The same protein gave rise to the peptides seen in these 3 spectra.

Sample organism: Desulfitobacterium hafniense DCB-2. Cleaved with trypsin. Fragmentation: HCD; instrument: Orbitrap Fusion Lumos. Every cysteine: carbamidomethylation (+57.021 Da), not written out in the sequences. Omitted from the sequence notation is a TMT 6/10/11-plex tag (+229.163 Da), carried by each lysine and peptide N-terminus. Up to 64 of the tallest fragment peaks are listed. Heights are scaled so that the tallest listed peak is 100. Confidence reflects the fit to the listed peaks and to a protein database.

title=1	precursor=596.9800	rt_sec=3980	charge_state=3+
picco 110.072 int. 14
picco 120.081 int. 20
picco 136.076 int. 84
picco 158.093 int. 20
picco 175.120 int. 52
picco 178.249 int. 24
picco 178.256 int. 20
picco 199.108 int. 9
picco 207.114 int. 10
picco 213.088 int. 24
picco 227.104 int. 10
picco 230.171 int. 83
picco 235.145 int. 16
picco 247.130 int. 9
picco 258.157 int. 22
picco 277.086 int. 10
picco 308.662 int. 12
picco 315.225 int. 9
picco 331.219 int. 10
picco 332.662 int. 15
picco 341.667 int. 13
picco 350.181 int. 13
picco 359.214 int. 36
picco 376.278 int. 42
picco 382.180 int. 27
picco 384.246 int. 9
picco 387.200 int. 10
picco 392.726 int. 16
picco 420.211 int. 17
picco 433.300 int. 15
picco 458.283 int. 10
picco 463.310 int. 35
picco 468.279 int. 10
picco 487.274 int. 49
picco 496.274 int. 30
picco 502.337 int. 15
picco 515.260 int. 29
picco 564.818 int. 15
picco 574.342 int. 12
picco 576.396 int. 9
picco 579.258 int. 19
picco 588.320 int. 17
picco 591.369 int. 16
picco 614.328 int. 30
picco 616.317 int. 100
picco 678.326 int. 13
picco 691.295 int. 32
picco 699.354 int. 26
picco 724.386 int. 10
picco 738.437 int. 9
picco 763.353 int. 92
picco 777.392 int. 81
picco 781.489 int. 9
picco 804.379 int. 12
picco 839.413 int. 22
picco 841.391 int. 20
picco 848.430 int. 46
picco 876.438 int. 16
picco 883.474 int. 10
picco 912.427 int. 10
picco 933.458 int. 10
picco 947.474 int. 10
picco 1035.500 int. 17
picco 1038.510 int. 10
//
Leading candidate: EHIDDPDFQSK - 99%
Fragment assignments:
376.278  y1
463.310  y2
591.369  y3
738.437  y4
359.214  b1
496.274  b2
724.386  b4
839.413  b5
420.211  b5^2+
574.342  y3-NH3
331.219  a1
468.279  a2
110.072  H immonium
120.081  F immonium
230.171  tag ion
Apparently also in the isolation window: EQEM(ox)IAYVQEM(ox)R (3+), giving y1 175.120, b2 487.274, y4 579.258, b3 616.317, y5 678.326, b4 763.353, y6 841.391, b5 876.438, y7 912.427, b6 947.474

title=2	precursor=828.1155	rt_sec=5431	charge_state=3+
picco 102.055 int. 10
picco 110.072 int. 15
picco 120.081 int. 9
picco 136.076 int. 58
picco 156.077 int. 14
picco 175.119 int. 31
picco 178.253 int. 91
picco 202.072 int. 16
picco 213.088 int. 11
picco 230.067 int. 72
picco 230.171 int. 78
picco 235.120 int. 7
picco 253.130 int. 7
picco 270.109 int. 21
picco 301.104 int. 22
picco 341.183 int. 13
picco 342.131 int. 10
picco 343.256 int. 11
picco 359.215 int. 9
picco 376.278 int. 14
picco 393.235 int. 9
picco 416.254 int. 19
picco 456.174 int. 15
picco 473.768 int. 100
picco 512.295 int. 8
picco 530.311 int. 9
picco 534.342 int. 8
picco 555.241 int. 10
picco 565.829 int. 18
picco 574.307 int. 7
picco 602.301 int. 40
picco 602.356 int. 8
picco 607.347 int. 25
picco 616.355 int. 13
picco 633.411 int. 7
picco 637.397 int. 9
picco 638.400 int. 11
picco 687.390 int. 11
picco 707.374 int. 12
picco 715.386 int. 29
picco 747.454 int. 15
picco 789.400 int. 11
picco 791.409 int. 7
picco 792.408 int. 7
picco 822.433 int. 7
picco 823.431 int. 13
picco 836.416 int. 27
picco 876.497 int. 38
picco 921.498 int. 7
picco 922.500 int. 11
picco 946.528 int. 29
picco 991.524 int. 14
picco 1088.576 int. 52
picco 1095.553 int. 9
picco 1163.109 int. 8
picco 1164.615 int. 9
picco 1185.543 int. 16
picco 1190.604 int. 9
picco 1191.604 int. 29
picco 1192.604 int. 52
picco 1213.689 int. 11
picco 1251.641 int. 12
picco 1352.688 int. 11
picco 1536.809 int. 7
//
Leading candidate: EKDDIATYPDENVVFIR - 99%
Fragment assignments:
175.119  y1
534.342  y4
633.411  y5
747.454  y6
876.497  y7
991.524  y8
1088.576  y9
1251.641  y10
1352.688  y11
1536.809  y13
359.215  b1
416.254  b3^2+
946.528  b4
473.768  b4^2+
530.311  b5^2+
565.829  b6^2+
616.355  b7^2+
1213.689  b7-H2O
607.347  b7-H2O^2+
822.433  prec-NH3^3+
342.131  int. PDE
456.174  int. PDEN
555.241  int. PDENV
102.055  E immonium
120.081  F immonium
136.076  Y immonium
230.171  tag ion

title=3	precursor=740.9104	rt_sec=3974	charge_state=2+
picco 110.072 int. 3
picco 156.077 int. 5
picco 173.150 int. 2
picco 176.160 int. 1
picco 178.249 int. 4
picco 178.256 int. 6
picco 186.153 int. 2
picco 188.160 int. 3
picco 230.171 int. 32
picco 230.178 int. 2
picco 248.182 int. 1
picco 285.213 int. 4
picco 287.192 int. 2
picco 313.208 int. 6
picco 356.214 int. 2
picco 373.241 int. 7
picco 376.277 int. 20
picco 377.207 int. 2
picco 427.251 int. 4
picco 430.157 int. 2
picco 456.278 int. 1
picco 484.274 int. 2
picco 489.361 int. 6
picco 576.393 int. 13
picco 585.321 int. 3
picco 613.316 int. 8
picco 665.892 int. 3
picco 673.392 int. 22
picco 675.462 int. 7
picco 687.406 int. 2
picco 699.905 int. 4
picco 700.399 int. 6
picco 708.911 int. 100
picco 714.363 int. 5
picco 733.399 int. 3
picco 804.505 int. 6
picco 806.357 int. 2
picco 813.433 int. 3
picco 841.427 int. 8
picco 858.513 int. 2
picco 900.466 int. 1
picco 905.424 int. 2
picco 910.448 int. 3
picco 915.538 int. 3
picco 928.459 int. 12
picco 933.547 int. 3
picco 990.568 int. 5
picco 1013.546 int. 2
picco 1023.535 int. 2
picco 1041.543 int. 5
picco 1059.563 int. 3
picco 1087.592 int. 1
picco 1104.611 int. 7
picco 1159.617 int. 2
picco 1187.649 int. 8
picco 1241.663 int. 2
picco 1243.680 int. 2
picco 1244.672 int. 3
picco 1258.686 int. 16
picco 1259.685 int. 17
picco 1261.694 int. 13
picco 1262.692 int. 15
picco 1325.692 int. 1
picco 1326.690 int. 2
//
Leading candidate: M(ox)NGEEVSIK - 99%
Fragment assignments:
376.277  y1
489.361  y2
576.393  y3
675.462  y4
804.505  y5
933.547  y6
990.568  y7
1104.611  y8
377.207  b1
806.357  b5
905.424  b6
915.538  y6-H2O
1087.592  y8-NH3
427.251  b2-CH4SO
484.274  b3-CH4SO
613.316  b4-CH4SO
841.427  b6-CH4SO
928.459  b7-CH4SO
1041.543  b8-CH4SO
708.911  prec-CH4SO^2+
230.171  tag ion

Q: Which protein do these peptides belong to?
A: Cupin 2 conserved barrel domain protein (Dhaf_1644, B8FPG5).

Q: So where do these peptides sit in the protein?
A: EHIDDPDFQSK (13-23), MNGEEVSIK (75-83), EKDDIATYPDENVVFIR (117-133).

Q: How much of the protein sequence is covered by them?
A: Out of 154 residues, 37; that is 24%.